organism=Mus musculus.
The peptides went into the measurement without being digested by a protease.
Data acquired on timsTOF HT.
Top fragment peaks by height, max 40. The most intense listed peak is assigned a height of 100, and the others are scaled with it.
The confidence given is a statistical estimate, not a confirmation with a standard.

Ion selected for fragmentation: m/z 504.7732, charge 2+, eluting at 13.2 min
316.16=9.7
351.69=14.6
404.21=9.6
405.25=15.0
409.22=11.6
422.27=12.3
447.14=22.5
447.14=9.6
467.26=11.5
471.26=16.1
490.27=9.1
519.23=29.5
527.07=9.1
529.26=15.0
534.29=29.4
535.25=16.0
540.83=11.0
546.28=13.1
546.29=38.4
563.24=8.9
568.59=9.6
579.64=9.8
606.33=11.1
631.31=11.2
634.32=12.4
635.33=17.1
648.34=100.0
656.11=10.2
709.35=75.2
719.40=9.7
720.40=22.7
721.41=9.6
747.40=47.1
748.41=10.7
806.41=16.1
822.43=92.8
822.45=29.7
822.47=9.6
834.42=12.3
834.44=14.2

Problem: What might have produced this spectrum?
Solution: SVLYKENVG (confidence 99%)

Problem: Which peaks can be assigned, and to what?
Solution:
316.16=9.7 ?
351.69=14.6 b6-H2O++
404.21=9.6 ?
405.25=15.0 internal LYK
409.22=11.6 b7-NH3++
422.27=12.3 ?
447.14=22.5 ?
447.14=9.6 ?
467.26=11.5 b8++
471.26=16.1 internal KENV
490.27=9.1 ?
519.23=29.5 ?
527.07=9.1 ?
529.26=15.0 y5-NH3
534.29=29.4 internal LYKE
535.25=16.0 internal YKEN
540.83=11.0 ?
546.28=13.1 ?
546.29=38.4 y5
563.24=8.9 ?
568.59=9.6 ?
579.64=9.8 ?
606.33=11.1 ?
631.31=11.2 ?
634.32=12.4 ?
635.33=17.1 ?
648.34=100.0 ?
656.11=10.2 ?
709.35=75.2 y6
719.40=9.7 ?
720.40=22.7 b6
721.41=9.6 ?
747.40=47.1 ?
748.41=10.7 ?
806.41=16.1 ?
822.43=92.8 y7
822.45=29.7 ?
822.47=9.6 ?
834.42=12.3 ?
834.44=14.2 b7